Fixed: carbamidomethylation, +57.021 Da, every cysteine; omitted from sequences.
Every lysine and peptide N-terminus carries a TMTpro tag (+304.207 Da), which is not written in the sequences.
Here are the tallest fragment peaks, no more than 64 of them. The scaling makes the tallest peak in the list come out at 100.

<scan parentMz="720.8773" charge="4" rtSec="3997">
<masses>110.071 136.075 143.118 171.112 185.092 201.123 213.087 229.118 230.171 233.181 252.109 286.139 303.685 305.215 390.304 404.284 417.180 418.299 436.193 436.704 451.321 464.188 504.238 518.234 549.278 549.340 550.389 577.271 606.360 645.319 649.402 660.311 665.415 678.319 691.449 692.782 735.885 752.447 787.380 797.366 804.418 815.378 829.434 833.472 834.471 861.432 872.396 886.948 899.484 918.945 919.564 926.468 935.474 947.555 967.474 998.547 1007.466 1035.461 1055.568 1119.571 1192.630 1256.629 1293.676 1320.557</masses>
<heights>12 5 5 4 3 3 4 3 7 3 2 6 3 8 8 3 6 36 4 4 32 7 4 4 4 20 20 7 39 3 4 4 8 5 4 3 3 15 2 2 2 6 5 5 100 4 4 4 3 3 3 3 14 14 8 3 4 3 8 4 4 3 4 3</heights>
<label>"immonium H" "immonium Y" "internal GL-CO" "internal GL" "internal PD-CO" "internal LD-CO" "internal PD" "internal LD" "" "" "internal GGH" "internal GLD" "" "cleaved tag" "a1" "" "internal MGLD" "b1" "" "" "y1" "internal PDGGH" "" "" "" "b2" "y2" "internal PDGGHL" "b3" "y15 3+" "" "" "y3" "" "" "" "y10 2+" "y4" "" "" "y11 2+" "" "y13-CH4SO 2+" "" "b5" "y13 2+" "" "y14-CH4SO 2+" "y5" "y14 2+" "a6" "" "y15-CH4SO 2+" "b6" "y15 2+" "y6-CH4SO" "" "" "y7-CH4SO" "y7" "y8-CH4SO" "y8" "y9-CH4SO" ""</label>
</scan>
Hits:
1. IMGLDLPDGGHLTHGYM(ox)SDVK (firm, 99%)
Modifications: oxidation on M17; Elemental formula: C114[13C]14H204N28[15N]4O38S2; Explained intensity: 84%; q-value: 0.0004; Measured neutral mass: 2879.480 Da

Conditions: The sample was obtained from Homo sapiens. Experimental condition: material: cells. Peptides were generated by digestion with trypsin. The method of fragmentation was HCD.